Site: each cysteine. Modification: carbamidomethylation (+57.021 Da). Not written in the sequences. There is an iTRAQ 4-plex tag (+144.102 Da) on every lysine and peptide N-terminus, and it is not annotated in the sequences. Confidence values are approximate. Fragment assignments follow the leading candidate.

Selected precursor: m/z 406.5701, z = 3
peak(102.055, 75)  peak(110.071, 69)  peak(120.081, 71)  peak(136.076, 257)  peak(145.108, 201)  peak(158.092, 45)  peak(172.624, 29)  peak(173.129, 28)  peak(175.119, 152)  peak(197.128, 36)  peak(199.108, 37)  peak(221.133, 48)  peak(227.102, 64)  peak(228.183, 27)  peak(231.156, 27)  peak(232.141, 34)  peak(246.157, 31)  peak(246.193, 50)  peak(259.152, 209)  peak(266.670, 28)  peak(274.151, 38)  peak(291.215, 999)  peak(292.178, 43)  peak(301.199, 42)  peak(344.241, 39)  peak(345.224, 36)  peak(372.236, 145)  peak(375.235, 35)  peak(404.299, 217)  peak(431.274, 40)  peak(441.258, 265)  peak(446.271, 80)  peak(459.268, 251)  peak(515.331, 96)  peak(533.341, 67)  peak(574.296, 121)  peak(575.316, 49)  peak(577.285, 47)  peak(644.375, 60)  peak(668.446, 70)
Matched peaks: 102.06 [imm(E)], 145.11 [cleaved tag], 199.11 [int PE-28], 227.10 [int PE], 231.16 [a1], 259.15 [b1], 291.22 [y1], 344.24 [a2], 372.24 [b2], 404.30 [y2], 431.27 [a3], 441.26 [b3-18], 459.27 [b3], 515.33 [y3-18], 533.34 [y3], 644.38 [y4-18]
Peptide call: NISPEELK
ID confidence: 95%
Chemical formula: C48[13C]6H92N12[15N]2O17
Monoisotopic mass: 1216.6907 Da
Precursor error: -1.8 ppm
Backbone bonds with an ion: 6 of 7

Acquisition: Sample source (organism): Mus musculus. Conditions of this sample: material: sperm; itraq mix: Cmtm4 knockout and wild type. Digest: trypsin. The measurements were made on Q Exactive.